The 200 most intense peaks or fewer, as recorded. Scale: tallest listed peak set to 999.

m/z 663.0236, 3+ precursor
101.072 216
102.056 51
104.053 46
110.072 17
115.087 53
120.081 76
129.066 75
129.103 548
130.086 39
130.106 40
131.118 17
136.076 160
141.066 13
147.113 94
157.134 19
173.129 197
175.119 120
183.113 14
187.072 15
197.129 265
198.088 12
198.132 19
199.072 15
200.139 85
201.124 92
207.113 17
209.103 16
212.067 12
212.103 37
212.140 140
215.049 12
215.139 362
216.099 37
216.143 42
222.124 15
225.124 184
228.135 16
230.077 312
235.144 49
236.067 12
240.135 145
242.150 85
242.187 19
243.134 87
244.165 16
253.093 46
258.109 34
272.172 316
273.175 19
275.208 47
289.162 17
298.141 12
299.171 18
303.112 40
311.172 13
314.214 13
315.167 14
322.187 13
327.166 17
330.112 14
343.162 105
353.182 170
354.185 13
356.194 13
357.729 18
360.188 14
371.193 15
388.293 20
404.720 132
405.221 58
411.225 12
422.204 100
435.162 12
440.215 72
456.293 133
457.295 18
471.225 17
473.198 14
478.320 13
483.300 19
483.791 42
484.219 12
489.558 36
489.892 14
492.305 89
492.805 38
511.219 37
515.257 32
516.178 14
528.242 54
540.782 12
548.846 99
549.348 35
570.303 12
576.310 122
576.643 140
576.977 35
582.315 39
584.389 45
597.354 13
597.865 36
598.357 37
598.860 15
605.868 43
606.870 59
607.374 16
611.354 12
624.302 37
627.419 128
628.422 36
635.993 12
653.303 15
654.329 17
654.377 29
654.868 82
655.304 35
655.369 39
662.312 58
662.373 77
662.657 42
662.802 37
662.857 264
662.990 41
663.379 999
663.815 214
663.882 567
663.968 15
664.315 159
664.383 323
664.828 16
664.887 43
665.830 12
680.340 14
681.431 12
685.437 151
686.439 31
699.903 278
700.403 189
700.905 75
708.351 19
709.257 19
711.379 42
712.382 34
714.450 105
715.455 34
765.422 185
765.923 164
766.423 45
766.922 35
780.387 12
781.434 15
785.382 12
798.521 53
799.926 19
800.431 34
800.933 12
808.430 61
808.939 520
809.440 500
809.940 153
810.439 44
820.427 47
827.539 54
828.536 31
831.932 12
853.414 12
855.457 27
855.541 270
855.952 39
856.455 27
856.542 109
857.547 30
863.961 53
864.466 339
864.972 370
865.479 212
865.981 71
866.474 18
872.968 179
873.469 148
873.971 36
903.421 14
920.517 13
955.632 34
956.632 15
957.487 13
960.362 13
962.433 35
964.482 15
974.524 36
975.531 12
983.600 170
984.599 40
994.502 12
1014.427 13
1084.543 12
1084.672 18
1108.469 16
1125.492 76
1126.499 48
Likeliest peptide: ELQSMADQEKISPAALKK
Reliability: confident
Modifications: none; Chemical formula: C85H147N23O29S; Error: +1.7 ppm; Protein's organism: Homo sapiens; Precursor neutral mass: 1986.049 Da
Fragment matches:
147.113 y1
275.208 y2
388.293 y3
627.419 y6
314.214 y6(2+)
714.450 y7
357.729 y7(2+)
827.539 y8
955.632 y9
478.320 y9(2+)
1084.672 y10
606.870 y11(2+)
699.903 y13(2+)
765.422 y14(2+)
808.939 y15(2+)
872.968 y16(2+)
582.315 y16(3+)
243.134 b2
371.193 b3
129.103 y1-H2O
130.086 y1-NH3
597.865 y11-H2O(2+)
598.357 y11-NH3(2+)
799.926 y15-H2O(2+)
800.431 y15-NH3(2+)
863.961 y16-H2O(2+)
225.124 b2-H2O
353.182 b3-H2O
440.215 b4-H2O
1014.427 b9-H2O
102.056 a1
215.139 a2
240.135 int. PAA
327.166 int. SPAA
101.072 imm Q
104.053 imm M
130.106 y1-H2O isotope
216.143 a2 isotope
354.185 b3-H2O isotope
598.860 y11-NH3(2+) isotope
607.374 y11(2+) isotope
628.422 y6 isotope
700.403 y13(2+) isotope
700.905 y13(2+) 2nd isotope
715.455 y7 isotope
765.923 y14(2+) isotope
766.423 y14(2+) 2nd isotope
766.922 y14(2+) 3rd isotope
800.933 y15-NH3(2+) isotope
809.440 y15(2+) isotope
809.940 y15(2+) 2nd isotope
810.439 y15(2+) 3rd isotope
828.536 y8 isotope
873.469 y16(2+) isotope
873.971 y16(2+) 2nd isotope
956.632 y9 isotope

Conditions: The sample was taken from Homo sapiens. Conditions of this sample: strain: K562; material: nuclear fraction; extract: total protein; method: nanoLC-MS/MS Q Exactive Plus, data-dependent. Enzymatic digestion was performed using trypsin. Peptide fragmentation: HCD.